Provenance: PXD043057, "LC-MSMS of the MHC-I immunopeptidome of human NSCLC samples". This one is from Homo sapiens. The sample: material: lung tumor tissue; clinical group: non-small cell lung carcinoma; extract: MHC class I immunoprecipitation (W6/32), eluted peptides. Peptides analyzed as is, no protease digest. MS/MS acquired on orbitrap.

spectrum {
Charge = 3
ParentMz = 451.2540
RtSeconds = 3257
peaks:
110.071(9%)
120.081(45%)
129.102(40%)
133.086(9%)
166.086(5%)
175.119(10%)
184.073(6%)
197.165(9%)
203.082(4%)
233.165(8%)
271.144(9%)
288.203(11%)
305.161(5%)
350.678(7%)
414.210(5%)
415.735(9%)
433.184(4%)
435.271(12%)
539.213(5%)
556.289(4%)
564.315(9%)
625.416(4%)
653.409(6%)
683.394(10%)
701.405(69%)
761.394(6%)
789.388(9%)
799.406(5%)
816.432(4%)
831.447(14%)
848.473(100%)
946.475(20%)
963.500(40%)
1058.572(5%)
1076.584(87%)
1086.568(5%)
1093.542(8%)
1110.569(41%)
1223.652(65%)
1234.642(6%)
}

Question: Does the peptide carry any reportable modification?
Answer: None.

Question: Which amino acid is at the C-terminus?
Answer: F, phenylalanine.

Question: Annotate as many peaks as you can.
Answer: 166.086 = y1 +F; 435.271 = y3 +LR; 564.315 = y4 +E; 848.473 = y6 +QR; 963.500 = y7 +D; 1110.569 = y8 +F; 1223.652 = y9 +L; 305.161 = y2-NH3; 831.447 = y6-NH3; 415.735 = y6-H2O^2+; 946.475 = y7-NH3; 1093.542 = y8-NH3; 414.210 = QRE internal; 120.081 = imm. F

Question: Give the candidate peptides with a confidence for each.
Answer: KLFDQRELRF, near certain